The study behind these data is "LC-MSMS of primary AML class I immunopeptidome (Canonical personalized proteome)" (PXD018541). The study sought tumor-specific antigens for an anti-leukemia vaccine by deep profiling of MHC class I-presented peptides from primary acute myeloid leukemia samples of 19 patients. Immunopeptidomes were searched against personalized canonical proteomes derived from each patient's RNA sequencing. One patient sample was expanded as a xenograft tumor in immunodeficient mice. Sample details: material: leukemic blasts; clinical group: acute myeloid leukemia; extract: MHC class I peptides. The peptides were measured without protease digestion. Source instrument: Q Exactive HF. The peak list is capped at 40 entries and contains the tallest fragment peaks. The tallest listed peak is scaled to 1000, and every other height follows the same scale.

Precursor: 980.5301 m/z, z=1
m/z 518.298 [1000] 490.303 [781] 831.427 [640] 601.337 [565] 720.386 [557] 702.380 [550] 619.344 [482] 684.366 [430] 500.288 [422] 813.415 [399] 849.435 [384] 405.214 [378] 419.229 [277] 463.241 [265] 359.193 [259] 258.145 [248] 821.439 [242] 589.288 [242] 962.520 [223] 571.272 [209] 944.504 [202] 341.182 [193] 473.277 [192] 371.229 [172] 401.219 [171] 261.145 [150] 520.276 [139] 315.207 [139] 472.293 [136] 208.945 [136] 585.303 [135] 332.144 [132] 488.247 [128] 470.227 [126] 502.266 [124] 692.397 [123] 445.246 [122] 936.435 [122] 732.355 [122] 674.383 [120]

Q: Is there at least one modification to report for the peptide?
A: The answer is no.

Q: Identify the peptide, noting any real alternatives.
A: FLTGVTTEL
Assignment confidence: very strong, 99%
Lower-ranked matches: none

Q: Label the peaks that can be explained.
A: 518.298 b5, 490.303 a5, 831.427 b8-H2O, 601.337 b6-H2O, 720.386 b7, 702.380 b7-H2O, 619.344 b6, 500.288 b5-H2O, 849.435 b8, 419.229 b4, 463.241 y4, 359.193 internal-TGVT, 258.145 internal-TGV, 821.439 a8, 962.520 p-H2O, 371.229 internal-LTGV, 401.219 b4-H2O, 261.145 y2, 332.144 internal-TTE, 692.397 a7